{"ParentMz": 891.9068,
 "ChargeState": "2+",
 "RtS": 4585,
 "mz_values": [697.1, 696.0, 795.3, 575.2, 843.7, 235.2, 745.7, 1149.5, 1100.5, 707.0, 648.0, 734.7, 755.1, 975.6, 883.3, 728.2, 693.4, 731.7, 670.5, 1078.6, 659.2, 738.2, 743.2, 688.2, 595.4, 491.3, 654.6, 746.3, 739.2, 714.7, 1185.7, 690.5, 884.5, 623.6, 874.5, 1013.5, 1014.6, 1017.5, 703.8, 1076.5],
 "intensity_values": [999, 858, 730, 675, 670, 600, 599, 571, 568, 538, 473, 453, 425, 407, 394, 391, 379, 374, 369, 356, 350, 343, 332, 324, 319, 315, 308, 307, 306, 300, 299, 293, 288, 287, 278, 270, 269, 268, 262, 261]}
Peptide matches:
#1 YVGDTFSEEYTGSSLK (good)
Modified residues: none
Chemical formula: C79H115N17O30
Theoretical neutral mass: 1781.7996 Da
Taxon: Homo sapiens
Precursor neutral mass: 1781.799 Da
Termini: one end was not made by the enzyme
Order not fixed by the main ion series: Y1-F6, E8-T11, G12-K16
Peak labels: [(235.2, "a2"), (491.3, "y5"), (883.3, "parent-H2O++"), (1013.5, "y9"), (1100.5, "y10")]

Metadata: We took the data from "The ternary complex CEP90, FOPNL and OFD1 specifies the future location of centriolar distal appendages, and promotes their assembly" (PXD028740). This one is from Homo sapiens. The sample: strain: HEK293 Flp-In T-REx; material: centrosome-nucleus complexes; extract: streptavidin pull-down (BioID). Proteins were cut into peptides with trypsin. How were the spectra acquired? On Orbitrap Fusion, using CID. MS2 resolution: low (0.5 m/z tolerance).